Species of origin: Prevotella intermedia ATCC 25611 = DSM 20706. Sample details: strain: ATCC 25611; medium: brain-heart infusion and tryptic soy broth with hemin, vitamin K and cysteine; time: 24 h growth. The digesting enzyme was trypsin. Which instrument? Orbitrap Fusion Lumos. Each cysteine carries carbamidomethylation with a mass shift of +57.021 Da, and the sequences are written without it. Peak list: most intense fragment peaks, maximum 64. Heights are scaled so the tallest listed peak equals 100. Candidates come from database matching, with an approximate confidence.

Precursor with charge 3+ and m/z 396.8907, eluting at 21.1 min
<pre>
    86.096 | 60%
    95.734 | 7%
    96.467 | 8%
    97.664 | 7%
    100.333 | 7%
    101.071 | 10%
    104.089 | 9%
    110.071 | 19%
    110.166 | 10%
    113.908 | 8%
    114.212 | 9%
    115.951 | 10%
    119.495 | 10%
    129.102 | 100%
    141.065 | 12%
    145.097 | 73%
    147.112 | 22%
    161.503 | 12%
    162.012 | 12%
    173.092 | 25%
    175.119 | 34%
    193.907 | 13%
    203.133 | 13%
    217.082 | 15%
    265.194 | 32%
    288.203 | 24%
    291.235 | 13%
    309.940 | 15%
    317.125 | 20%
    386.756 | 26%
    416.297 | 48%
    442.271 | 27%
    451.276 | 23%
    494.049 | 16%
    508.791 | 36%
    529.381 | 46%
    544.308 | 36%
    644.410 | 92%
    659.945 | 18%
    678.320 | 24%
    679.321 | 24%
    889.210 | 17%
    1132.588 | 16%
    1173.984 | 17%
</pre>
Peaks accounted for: 175.119 (y1 +R), 288.203 (y2 +L), 416.297 (y3 +K), 529.381 (y4 +I), 265.194 (y4^2), 644.410 (y5 +D), 386.756 (y6^2 +K), 451.276 (y7^2 +E), 508.791 (y8^2 +D), 544.308 (y9^2 +A), 173.092 (b2 +TA), 442.271 (y7-18^2), 145.097 (a2), 86.096 (imm(L/I))
Proposed peptide: TADEKDIKLR (99%)
Mods: none
Elemental formula: C50H89N15O18
Share of listed intensity explained: 54%
Bond coverage: 9 of 9
Order not shown by the fragments: none